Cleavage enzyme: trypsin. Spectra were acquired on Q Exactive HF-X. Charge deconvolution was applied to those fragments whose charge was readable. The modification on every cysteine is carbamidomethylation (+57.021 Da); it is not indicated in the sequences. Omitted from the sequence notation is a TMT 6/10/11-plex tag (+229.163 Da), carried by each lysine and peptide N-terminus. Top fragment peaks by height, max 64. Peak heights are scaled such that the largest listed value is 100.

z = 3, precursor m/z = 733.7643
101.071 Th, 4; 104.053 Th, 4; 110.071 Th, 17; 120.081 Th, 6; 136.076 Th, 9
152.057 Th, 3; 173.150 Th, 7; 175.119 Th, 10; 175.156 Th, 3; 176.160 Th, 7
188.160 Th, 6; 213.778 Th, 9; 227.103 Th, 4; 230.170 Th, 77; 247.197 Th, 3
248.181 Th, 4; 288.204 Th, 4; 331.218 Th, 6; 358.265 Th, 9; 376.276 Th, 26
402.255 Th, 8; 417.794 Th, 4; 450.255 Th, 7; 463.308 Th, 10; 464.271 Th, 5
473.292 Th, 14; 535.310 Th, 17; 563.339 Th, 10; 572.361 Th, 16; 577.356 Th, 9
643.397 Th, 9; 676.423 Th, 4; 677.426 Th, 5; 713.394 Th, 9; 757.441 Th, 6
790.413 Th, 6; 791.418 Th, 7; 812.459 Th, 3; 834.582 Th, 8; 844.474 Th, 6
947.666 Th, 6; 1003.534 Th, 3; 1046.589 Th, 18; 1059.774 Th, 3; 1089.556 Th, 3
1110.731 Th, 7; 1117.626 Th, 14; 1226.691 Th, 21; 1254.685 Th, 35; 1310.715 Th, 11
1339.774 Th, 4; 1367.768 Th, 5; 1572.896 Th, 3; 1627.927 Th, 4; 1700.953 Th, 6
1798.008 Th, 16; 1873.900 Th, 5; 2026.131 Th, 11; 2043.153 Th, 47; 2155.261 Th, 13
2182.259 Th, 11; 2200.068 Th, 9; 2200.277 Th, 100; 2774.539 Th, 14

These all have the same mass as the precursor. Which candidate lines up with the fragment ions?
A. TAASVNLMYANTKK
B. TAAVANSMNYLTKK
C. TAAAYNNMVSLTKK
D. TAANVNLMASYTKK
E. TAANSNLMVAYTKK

B
b and y ions matched: 7 for A, 14 for B, 8 for C, 8 for D and 7 for E.

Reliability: confident, 99%
Assignments:
104.05: imm M
136.08: imm Y
230.17: whole tag
331.22: b1
358.27: y1-H2O
376.28: y1
402.26: b2
417.79: y3(2+)
473.29: b3
572.36: b4
643.40: b5
757.44: b6
834.58: y3
844.47: b7
947.67: y4
1089.56: b9
1110.73: y5
1627.93: y10